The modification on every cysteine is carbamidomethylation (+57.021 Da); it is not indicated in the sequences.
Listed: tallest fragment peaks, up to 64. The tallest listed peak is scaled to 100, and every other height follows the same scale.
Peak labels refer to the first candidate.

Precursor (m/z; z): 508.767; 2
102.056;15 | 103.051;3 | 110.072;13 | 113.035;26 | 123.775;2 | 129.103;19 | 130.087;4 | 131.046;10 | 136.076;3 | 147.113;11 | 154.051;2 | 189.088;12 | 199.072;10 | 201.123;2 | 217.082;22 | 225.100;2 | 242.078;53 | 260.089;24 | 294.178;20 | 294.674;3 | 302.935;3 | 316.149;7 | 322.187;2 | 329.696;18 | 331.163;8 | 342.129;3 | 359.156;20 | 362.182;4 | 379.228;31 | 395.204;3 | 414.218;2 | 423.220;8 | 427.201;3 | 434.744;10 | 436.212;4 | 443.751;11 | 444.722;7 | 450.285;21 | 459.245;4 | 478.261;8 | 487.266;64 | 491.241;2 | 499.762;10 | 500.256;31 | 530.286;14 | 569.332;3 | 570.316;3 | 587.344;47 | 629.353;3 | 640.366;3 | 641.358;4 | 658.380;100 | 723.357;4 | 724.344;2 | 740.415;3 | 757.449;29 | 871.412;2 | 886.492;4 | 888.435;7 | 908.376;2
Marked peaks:
| m/z | ion |
|---|---|
| 102.056 | immonium E |
| 103.051 | a1 |
| 110.072 | immonium H |
| 129.103 | y1-H2O |
| 130.087 | y1-NH3 |
| 131.046 | b1 |
| 147.113 | y1 |
| 242.078 | b2-H2O |
| 260.089 | b2 |
| 329.696 | y5++ |
| 331.163 | a3 |
| 359.156 | b3 |
| 362.182 | b6++ |
| 379.228 | y6++ |
| 427.201 | b7-NH3++ |
| 434.744 | y7-H2O++ |
| 443.751 | y7++ |
| 450.285 | y3 |
| 499.762 | p-H2O++ |
| 500.256 | p-NH3++ |
| 569.332 | y4-H2O |
| 570.316 | y4-NH3 |
| 587.344 | y4 |
| 641.358 | y5-NH3 |
| 658.380 | y5 |
| 723.357 | b6 |
| 740.415 | y6-NH3 |
| 757.449 | y6 |
| 886.492 | y7 |
Candidate: (+43.01)-SEVAHRFK
Certainty: 99%
Also possible: none
Formula: C44H69N15O13
Theoretical neutral mass: 1015.5199 Da
Protein: Albumin (ALB, P02768)
Taxon: Homo sapiens

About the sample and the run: The sample material stems from Homo sapiens. Proteins were digested with trypsin. Precursor fragmentation: HCD.